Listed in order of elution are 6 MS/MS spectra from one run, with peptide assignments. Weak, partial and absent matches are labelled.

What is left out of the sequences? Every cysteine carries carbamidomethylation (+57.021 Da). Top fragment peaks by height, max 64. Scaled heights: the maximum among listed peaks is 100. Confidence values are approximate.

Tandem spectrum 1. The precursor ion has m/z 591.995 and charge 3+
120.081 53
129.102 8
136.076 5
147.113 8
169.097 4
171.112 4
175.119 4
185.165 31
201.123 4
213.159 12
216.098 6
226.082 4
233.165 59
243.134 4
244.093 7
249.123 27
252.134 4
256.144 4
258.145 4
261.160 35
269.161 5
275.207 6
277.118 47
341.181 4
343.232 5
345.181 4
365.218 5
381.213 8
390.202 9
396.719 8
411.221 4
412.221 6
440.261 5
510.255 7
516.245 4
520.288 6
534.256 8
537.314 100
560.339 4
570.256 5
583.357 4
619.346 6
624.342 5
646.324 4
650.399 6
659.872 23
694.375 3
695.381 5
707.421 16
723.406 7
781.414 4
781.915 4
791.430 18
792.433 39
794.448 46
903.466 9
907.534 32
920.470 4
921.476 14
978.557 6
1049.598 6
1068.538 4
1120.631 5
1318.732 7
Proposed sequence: IVNEPTAAAIAYGLDKK
Conf.: near certain, 99%
Fragment assignments:
120.081 53 unassigned
129.102 8 y1-H2O+
136.076 5 imm. Y
147.113 8 y1+
169.097 4 unassigned
171.112 4 unassigned
175.119 4 unassigned
185.165 31 a2+
201.123 4 unassigned
213.159 12 b2+
216.098 6 unassigned
226.082 4 unassigned
233.165 59 unassigned
243.134 4 unassigned
244.093 7 unassigned
249.123 27 unassigned
252.134 4 unassigned
256.144 4 unassigned
258.145 4 unassigned
261.160 35 unassigned
269.161 5 unassigned
275.207 6 y2+
277.118 47 unassigned
341.181 4 internal-PTAA
343.232 5 unassigned
345.181 4 unassigned
365.218 5 unassigned
381.213 8 unassigned
390.202 9 unassigned
396.719 8 unassigned
411.221 4 unassigned
412.221 6 internal-PTAAA
440.261 5 unassigned
510.255 7 unassigned
516.245 4 unassigned
520.288 6 unassigned
534.256 8 unassigned
537.314 100 unassigned
560.339 4 y5+
570.256 5 unassigned
583.357 4 unassigned
619.346 6 unassigned
624.342 5 unassigned
646.324 4 unassigned
650.399 6 unassigned
659.872 23 y13++
694.375 3 unassigned
695.381 5 unassigned
707.421 16 unassigned
723.406 7 y6+
781.414 4 y15++
781.915 4 y15++ M+1
791.430 18 unassigned
792.433 39 unassigned
794.448 46 unassigned
903.466 9 unassigned
907.534 32 unassigned
920.470 4 unassigned
921.476 14 unassigned
978.557 6 y9+
1049.598 6 y10+
1068.538 4 unassigned
1120.631 5 y11+
1318.732 7 y13+
Another precursor seems to contribute: LFEPALEYAK (2+, m/z 590.82): b2+ = 261.160 | y3+ = 381.213 | b3+ = 390.202 | y4+ = 510.255 | y6+ = 694.375 | y7+ = 791.430 | y8+ = 920.470

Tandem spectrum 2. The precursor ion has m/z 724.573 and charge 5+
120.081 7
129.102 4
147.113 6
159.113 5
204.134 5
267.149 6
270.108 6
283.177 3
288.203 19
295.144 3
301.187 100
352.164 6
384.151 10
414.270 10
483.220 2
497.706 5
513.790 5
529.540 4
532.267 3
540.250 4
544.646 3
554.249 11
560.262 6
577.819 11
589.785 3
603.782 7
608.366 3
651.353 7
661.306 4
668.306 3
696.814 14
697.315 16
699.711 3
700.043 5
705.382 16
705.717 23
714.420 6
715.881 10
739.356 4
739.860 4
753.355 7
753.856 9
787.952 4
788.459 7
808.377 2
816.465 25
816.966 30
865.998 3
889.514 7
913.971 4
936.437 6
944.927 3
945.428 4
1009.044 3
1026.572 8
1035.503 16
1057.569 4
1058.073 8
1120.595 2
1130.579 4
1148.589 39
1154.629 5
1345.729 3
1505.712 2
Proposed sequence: SVEM(ox)HHEQLVEGLPGDNVGFNVKNVSVKDIRR
Conf.: very likely, 90%
Fragment assignments:
120.081 7 imm. F
129.102 4 unassigned
147.113 6 unassigned
159.113 5 a2+
204.134 5 unassigned
267.149 6 unassigned
270.108 6 internal-PGD
283.177 3 unassigned
288.203 19 unassigned
295.144 3 unassigned
301.187 100 unassigned
352.164 6 unassigned
384.151 10 internal-PGDN
414.270 10 internal-VSVK
483.220 2 internal-PGDNV
497.706 5 b8++
513.790 5 unassigned
529.540 4 unassigned
532.267 3 unassigned
540.250 4 unassigned
544.646 3 y14+++
554.249 11 b9++
560.262 6 unassigned
577.819 11 unassigned
589.785 3 unassigned
603.782 7 b10++
608.366 3 unassigned
651.353 7 unassigned
661.306 4 unassigned
668.306 3 b11++
696.814 14 b12++
697.315 16 b12++ M+1
699.711 3 unassigned
700.043 5 unassigned
705.382 16 y19+++
705.717 23 y19+++ M+1
714.420 6 y12++
715.881 10 unassigned
739.356 4 unassigned
739.860 4 unassigned
753.355 7 b13++
753.856 9 b13++ M+1
787.952 4 y13++
788.459 7 y13++ M+1
808.377 2 unassigned
816.465 25 y14++
816.966 30 y14++ M+1
865.998 3 y15++
889.514 7 unassigned
913.971 4 unassigned
936.437 6 unassigned
944.927 3 b17++
945.428 4 b17++ M+1
1009.044 3 y18++
1026.572 8 unassigned
1035.503 16 unassigned
1057.569 4 y19++
1058.073 8 y19++ M+1
1120.595 2 unassigned
1130.579 4 unassigned
1148.589 39 unassigned
1154.629 5 unassigned
1345.729 3 unassigned
1505.712 2 b13+

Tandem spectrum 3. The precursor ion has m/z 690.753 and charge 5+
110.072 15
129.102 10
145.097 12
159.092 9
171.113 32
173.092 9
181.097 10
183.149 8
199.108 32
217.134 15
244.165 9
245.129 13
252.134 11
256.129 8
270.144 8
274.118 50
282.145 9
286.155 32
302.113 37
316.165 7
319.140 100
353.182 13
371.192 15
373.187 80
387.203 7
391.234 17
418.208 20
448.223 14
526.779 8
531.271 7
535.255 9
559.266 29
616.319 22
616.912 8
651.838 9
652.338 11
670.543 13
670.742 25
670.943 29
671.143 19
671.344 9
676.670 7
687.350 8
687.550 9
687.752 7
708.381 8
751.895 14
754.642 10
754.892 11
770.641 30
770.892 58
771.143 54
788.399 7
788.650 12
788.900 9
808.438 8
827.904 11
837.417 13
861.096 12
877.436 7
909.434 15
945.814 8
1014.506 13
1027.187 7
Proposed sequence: TPTAPFAAIAHESKPIYGIQFHAEVTHSPM(ox)GK
Conf.: very likely, 90%
Fragment assignments:
110.072 15 imm. H
129.102 10 y1-H2O+
145.097 12 unassigned
159.092 9 unassigned
171.113 32 a2+
173.092 9 unassigned
181.097 10 b2-H2O+
183.149 8 unassigned
199.108 32 b2+
217.134 15 unassigned
244.165 9 unassigned
245.129 13 unassigned
252.134 11 internal-PTA-H2O
256.129 8 unassigned
270.144 8 internal-PTA
274.118 50 unassigned
282.145 9 b3-H2O+
286.155 32 unassigned
302.113 37 unassigned
316.165 7 internal-APF
319.140 100 unassigned
353.182 13 b4-H2O+
371.192 15 b4+
373.187 80 unassigned
387.203 7 internal-APFA
391.234 17 unassigned
418.208 20 unassigned
448.223 14 y4+
526.779 8 unassigned
531.271 7 unassigned
535.255 9 y5+
559.266 29 unassigned
616.319 22 unassigned
616.912 8 unassigned
651.838 9 unassigned
652.338 11 unassigned
670.543 13 y31^5
670.742 25 y31^5 M+1
670.943 29 y31^5 M+2
671.143 19 y31^5 M+3
671.344 9 unassigned
676.670 7 y18+++
687.350 8 prec-NH3^5
687.550 9 prec-NH3^5 M+1
687.752 7 prec-NH3^5 M+2
708.381 8 unassigned
751.895 14 unassigned
754.642 10 unassigned
754.892 11 unassigned
770.641 30 unassigned
770.892 58 unassigned
771.143 54 unassigned
788.399 7 unassigned
788.650 12 unassigned
788.900 9 unassigned
808.438 8 unassigned
827.904 11 y15++
837.417 13 unassigned
861.096 12 unassigned
877.436 7 y16-CH4SO++
909.434 15 y16++
945.814 8 y26+++
1014.506 13 y18++
1027.187 7 y28+++

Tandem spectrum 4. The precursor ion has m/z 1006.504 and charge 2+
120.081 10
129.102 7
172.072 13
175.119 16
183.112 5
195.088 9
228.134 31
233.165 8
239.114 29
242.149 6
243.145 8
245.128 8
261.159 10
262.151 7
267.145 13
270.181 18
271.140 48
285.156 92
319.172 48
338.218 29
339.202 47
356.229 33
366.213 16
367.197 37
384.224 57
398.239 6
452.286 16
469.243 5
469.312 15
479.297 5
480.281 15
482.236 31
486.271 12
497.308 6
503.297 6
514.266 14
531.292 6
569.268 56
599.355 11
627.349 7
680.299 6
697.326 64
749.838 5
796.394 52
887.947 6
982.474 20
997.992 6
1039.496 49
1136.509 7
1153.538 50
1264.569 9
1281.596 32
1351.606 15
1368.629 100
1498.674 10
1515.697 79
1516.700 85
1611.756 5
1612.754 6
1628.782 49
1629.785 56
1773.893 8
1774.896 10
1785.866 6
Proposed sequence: LNGVLFSQNGWVQSYGSR
Conf.: very likely, 95%
Fragment assignments:
120.081 10 imm. F
129.102 7 unassigned
172.072 13 internal-NG
175.119 16 y1+
183.112 5 unassigned
195.088 9 unassigned
228.134 31 b2+
233.165 8 internal-LF-CO
239.114 29 unassigned
242.149 6 unassigned
243.145 8 unassigned
245.128 8 unassigned
261.159 10 internal-LF
262.151 7 y2+
267.145 13 b3-H2O+
270.181 18 internal-GVL
271.140 48 internal-NGV
285.156 92 b3+
319.172 48 y3+
338.218 29 unassigned
339.202 47 unassigned
356.229 33 a4+
366.213 16 b4-H2O+
367.197 37 b4-NH3+
384.224 57 b4+
398.239 6 unassigned
452.286 16 unassigned
469.243 5 unassigned
469.312 15 a5+
479.297 5 b5-H2O+
480.281 15 b5-NH3+
482.236 31 y4+
486.271 12 unassigned
497.308 6 b5+
503.297 6 unassigned
514.266 14 unassigned
531.292 6 unassigned
569.268 56 y5+
599.355 11 unassigned
627.349 7 b6-NH3+
680.299 6 y6-NH3+
697.326 64 y6+
749.838 5 y13-NH3++
796.394 52 y7+
887.947 6 unassigned
982.474 20 y8+
997.992 6 prec-NH3++
1039.496 49 y9+
1136.509 7 y10-NH3+
1153.538 50 y10+
1264.569 9 y11-NH3+
1281.596 32 y11+
1351.606 15 y12-NH3+
1368.629 100 y12+
1498.674 10 y13-NH3+
1515.697 79 y13+
1516.700 85 y13+ M+1
1611.756 5 y14-NH3+
1612.754 6 y14-NH3+ M+1
1628.782 49 y14+
1629.785 56 y14+ M+1
1773.893 8 unassigned
1774.896 10 unassigned
1785.866 6 unassigned

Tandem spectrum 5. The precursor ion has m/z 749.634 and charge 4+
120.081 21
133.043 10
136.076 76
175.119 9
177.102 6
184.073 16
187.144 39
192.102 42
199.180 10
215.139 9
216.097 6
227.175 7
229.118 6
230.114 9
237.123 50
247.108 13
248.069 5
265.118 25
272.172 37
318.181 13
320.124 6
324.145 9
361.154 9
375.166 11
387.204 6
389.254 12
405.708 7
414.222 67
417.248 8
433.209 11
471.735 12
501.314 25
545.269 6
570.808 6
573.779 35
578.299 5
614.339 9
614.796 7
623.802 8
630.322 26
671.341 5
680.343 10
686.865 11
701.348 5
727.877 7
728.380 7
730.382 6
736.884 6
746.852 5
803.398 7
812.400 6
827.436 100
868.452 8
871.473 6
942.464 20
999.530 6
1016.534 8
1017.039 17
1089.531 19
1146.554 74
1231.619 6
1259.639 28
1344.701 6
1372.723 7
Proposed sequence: YTQSGGVRPFGISCLLIGFDPNDTKPR
Conf.: near certain, 99%
Fragment assignments:
120.081 21 imm. F
133.043 10 imm. C(cam)
136.076 76 imm. Y
175.119 9 y1+
177.102 6 unassigned
184.073 16 unassigned
187.144 39 unassigned
192.102 42 unassigned
199.180 10 internal-LL-CO
215.139 9 unassigned
216.097 6 internal-QS
227.175 7 internal-LL
229.118 6 unassigned
230.114 9 internal-TQ
237.123 50 a2+
247.108 13 b2-H2O+
248.069 5 internal-SC
265.118 25 b2+
272.172 37 y2+
318.181 13 internal-FGI
320.124 6 internal-GFD
324.145 9 unassigned
361.154 9 internal-ISC
375.166 11 b3-H2O+
387.204 6 internal-CLL
389.254 12 unassigned
405.708 7 y7-NH3++
414.222 67 y7++
417.248 8 unassigned
433.209 11 internal-IGFD
471.735 12 y8++
501.314 25 y4+
545.269 6 y9++
570.808 6 unassigned
573.779 35 y10++
578.299 5 y15+++
614.339 9 unassigned
614.796 7 unassigned
623.802 8 unassigned
630.322 26 y11++
671.341 5 unassigned
680.343 10 unassigned
686.865 11 y12++
701.348 5 unassigned
727.877 7 unassigned
728.380 7 unassigned
730.382 6 y6+
736.884 6 unassigned
746.852 5 b14-H2O++
803.398 7 b15-H2O++
812.400 6 b15++
827.436 100 y7+
868.452 8 y24+++
871.473 6 unassigned
942.464 20 y8+
999.530 6 unassigned
1016.534 8 unassigned
1017.039 17 unassigned
1089.531 19 y9+
1146.554 74 y10+
1231.619 6 unassigned
1259.639 28 y11+
1344.701 6 unassigned
1372.723 7 y12+

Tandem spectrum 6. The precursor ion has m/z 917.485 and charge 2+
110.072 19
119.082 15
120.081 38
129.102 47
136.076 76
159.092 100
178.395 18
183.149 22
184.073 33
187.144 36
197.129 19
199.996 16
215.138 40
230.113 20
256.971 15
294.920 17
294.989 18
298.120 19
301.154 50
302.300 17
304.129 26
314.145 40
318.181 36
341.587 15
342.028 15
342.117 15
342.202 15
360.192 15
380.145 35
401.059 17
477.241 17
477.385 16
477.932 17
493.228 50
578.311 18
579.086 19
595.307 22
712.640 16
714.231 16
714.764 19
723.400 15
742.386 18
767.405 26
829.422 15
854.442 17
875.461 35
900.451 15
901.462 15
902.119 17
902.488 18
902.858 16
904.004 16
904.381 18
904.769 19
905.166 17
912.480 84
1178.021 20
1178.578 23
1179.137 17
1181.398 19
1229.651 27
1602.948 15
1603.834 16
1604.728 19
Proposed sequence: ITYDITSKPPGTIEWL
Conf.: likely, 75%
Fragment assignments:
110.072 19 unassigned
119.082 15 unassigned
120.081 38 unassigned
129.102 47 unassigned
136.076 76 imm. Y
159.092 100 imm. W
178.395 18 unassigned
183.149 22 unassigned
184.073 33 unassigned
187.144 36 a2+
197.129 19 b2-H2O+
199.996 16 unassigned
215.138 40 b2+
230.113 20 unassigned
256.971 15 unassigned
294.920 17 unassigned
294.989 18 unassigned
298.120 19 unassigned
301.154 50 unassigned
302.300 17 unassigned
304.129 26 unassigned
314.145 40 unassigned
318.181 36 y2+
341.587 15 unassigned
342.028 15 unassigned
342.117 15 unassigned
342.202 15 unassigned
360.192 15 b3-H2O+
380.145 35 internal-TYD
401.059 17 unassigned
477.241 17 unassigned
477.385 16 unassigned
477.932 17 unassigned
493.228 50 b4+
578.311 18 b11-H2O++
579.086 19 unassigned
595.307 22 internal-PPGTIE
712.640 16 unassigned
714.231 16 unassigned
714.764 19 unassigned
723.400 15 unassigned
742.386 18 unassigned
767.405 26 unassigned
829.422 15 unassigned
854.442 17 unassigned
875.461 35 unassigned
900.451 15 unassigned
901.462 15 unassigned
902.119 17 unassigned
902.488 18 unassigned
902.858 16 unassigned
904.004 16 unassigned
904.381 18 unassigned
904.769 19 unassigned
905.166 17 unassigned
912.480 84 y8+
1178.021 20 unassigned
1178.578 23 unassigned
1179.137 17 unassigned
1181.398 19 unassigned
1229.651 27 unassigned
1602.948 15 unassigned
1603.834 16 unassigned
1604.728 19 unassigned

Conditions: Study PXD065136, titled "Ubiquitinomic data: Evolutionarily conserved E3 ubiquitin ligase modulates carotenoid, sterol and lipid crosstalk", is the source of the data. Sample organism: Phaffia rhodozyma. Digestion was done with trypsin. Instrument: Q Exactive HF-X (fragmentation by HCD).